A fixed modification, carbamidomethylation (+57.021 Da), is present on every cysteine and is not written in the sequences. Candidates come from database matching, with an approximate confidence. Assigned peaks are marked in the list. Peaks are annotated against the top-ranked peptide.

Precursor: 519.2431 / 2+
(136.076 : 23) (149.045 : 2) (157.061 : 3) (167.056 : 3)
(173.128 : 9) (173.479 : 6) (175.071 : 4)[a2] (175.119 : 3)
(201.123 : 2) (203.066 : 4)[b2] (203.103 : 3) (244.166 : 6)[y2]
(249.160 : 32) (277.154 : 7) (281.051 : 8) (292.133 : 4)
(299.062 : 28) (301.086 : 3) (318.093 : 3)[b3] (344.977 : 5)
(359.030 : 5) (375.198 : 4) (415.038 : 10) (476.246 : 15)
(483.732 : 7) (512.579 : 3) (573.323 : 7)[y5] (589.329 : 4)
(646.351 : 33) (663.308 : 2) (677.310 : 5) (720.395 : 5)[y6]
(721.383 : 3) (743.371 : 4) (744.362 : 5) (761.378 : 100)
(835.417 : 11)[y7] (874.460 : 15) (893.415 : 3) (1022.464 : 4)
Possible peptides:
1. SDDFSELPK [90%]
Modifications: none | Molecular formula: C45H68N10O18 | Error: +0.3 ppm | Matched intensity: 10% | Cleavages seen: 4 of 8 | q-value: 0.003 | From protein: Translocon gamma subunit Sss1 (sss1, B6JX32) | Position in protein: 6-14 | Protein's organism: Schizosaccharomyces japonicus | Residues whose order the peaks leave open: S1-D2, S5-L7, P8-K9
Looks chimeric with: YLDGLTAER/2 at m/z 519.27, with 175.119 -> y1; 277.154 -> b2; 375.198 -> y3; 476.246 -> y4; 589.329 -> y5; 646.351 -> y6; 761.378 -> y7; 874.460 -> y8

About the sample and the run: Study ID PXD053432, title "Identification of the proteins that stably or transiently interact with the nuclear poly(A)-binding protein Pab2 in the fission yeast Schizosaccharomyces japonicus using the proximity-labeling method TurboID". Sample: Schizosaccharomyces japonicus. Proteins were cut into peptides with trypsin. Mass spectrometer Orbitrap Fusion, fragmentation HCD.